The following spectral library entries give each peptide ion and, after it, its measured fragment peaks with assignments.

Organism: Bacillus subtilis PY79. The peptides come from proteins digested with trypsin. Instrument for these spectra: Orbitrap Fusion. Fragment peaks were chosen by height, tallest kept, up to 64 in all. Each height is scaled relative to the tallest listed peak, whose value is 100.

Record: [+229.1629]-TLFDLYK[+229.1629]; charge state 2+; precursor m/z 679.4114
110.0716 ... 13
120.0812 ... 7 = imm F
136.0761 ... 2 = imm Y
159.0922 ... 4
176.1602 ... 5
188.1602 ... 4
230.1710 ... 31 = cleaved tag
248.1817 ... 16
253.0940 ... 3
259.1234 ... 1
259.2657 ... 100
287.1928 ... 2
303.2242 ... 3 = a1
315.2604 ... 2
331.2192 ... 10 = b1
343.2558 ... 1
365.2402 ... 3
376.1883 ... 2 = internal LFD
376.2772 ... 16 = y1
393.2353 ... 1
400.2767 ... 1
416.3088 ... 2 = a2
444.3037 ... 6 = b2
447.3148 ... 3
473.3296 ... 2
539.3415 ... 8 = y2
563.3779 ... 1 = a3
577.3207 ... 3
580.3870 ... 1
587.4304 ... 2
591.3734 ... 3 = b3
641.3201 ... 3
652.4260 ... 12 = y3
696.3940 ... 2
706.4001 ... 24 = b4
724.3900 ... 5
742.3824 ... 1
767.4532 ... 5 = y4
774.4375 ... 2
788.3892 ... 4
819.4845 ... 7 = b5
843.4640 ... 3
858.5483 ... 2
871.4592 ... 6
907.4614 ... 2
914.5220 ... 6 = y5
935.4557 ... 4
943.6370 ... 2
954.5528 ... 1 = a6
961.6296 ... 2
982.5482 ... 3 = b6
1000.5611 ... 1
1027.6055 ... 5 = y6
1123.5454 ... 2
1128.6523 ... 3
1141.7412 ... 1
1157.5989 ... 2
1181.6843 ... 1
1182.6711 ... 2
1198.7625 ... 2
1199.6857 ... 23
1357.8187 ... 33 = precursor
1506.8740 ... 2
1878.0166 ... 3
Assignment confidence: 99%

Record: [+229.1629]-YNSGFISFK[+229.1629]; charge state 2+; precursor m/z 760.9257
110.0714 ... 5
120.0809 ... 2 = imm F
136.0759 ... 4 = imm Y
175.1192 ... 2
176.1600 ... 3
178.2359 ... 1
188.1600 ... 4
230.1707 ... 30 = cleaved tag
248.1813 ... 16
259.2688 ... 100
317.2590 ... 1
365.2399 ... 5 = a1
376.2769 ... 9 = y1
393.2349 ... 6 = b1
479.2835 ... 2 = a2
507.2782 ... 4 = b2
523.3460 ... 5 = y2
531.3441 ... 3
566.3170 ... 3 = a3
587.4293 ... 3
594.3116 ... 3 = b3
610.3785 ... 11 = y3
651.3323 ... 7 = b4
695.9152 ... 3
723.4633 ... 4 = y4
770.4075 ... 9 = a5
788.4414 ... 1
798.4019 ... 12 = b5
870.5317 ... 1 = y5
883.4922 ... 2 = a6
905.4935 ... 1
911.4863 ... 7 = b6
920.6007 ... 2
927.5545 ... 3 = y6
948.6019 ... 6
970.5188 ... 1 = a7
980.5078 ... 1 = b7-H2O
998.5184 ... 5 = b7
1014.5863 ... 4 = y7
1026.5264 ... 1
1033.6711 ... 3
1117.5944 ... 1 = a8
1128.6259 ... 4 = y8
1145.5895 ... 1 = b8
1160.7487 ... 4
1163.5999 ... 2
1232.6962 ... 2
1273.6899 ... 2
1274.7919 ... 5
1291.6912 ... 2
1306.8370 ... 1
1333.8252 ... 3
1345.7078 ... 3
1362.7255 ... 16
1388.8296 ... 2
1502.8254 ... 3
1520.8569 ... 22 = precursor
Assignment confidence: 99%